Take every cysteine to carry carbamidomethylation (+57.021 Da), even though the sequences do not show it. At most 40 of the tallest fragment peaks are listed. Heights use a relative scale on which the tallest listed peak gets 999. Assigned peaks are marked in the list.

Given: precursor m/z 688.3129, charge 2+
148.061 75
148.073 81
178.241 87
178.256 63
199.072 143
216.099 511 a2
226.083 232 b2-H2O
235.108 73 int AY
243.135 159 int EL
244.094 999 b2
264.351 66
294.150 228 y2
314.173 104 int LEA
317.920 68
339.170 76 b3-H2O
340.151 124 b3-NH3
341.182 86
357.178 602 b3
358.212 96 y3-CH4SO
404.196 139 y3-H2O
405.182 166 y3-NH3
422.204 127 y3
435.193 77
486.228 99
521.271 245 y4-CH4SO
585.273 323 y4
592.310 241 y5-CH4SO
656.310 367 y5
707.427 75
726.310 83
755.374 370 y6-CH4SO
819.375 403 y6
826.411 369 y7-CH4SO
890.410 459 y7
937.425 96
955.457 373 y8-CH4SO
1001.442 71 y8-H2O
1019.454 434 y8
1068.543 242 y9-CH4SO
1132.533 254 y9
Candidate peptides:
* NELEAYAYQM[Oxidation]K | 0.99
Mods: oxidation on M10; Elemental formula: C60H90N14O21S; Calculated mass: 1374.6126 Da; Mass error: -1.0 ppm; Intensity explained: 88%; Bonds covered: 8 of 10; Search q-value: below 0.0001; Organism: Caenorhabditis elegans; Measured neutral mass: 1374.611 Da

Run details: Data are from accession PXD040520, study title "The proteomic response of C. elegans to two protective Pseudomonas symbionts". The sample was taken from Caenorhabditis elegans. Recorded for this sample: material: whole body; genotype: wild type; treatment: Escherichia coli OP50 (control); time: 12 h post L4 (young adult); medium: peptone-free medium plates. The peptides result from digestion with trypsin. Fragmentation was carried out by HCD, with Orbitrap Fusion Lumos as the instrument.